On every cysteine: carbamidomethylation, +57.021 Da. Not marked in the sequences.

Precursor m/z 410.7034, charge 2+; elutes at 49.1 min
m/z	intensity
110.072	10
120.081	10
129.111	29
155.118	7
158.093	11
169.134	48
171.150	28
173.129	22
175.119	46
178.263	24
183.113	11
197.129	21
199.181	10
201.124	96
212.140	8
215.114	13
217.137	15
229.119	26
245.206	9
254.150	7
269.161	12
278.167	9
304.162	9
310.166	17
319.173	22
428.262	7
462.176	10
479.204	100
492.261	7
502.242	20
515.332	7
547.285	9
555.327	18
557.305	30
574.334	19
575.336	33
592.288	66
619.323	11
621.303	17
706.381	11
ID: DLICGSR, probability 98%
Modified residues: only the fixed ones; Formula: C32H57N11O12S; Calculated mass: 819.3909 Da; Mass error: +1.7 ppm; Intensity explained: 43%; Bond coverage: 4 of 6; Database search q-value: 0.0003; Protein's organism: Rhizobium etli; Neutral mass: 819.392 Da; Order not fixed by the main ion series: D1-L2, G5-S6
Peak assignments: y1-NH3 158.093 | y1 175.119 | a2 201.124 | b2 229.119 | y3 319.173 | y4-NH3 462.176 | y4 479.204 | y5 592.288

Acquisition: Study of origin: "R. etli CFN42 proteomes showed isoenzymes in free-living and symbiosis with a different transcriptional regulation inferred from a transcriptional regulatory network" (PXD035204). Biological source: Rhizobium etli CFN 42. The sample: strain: CFN42; material: free-living cells; setting: free-living culture; time: 6 h growth; medium: minimal medium with ammonium chloride and succinate. Proteolytic enzyme: trypsin. The instrument in this experiment was LTQ; ions were fragmented by HCD.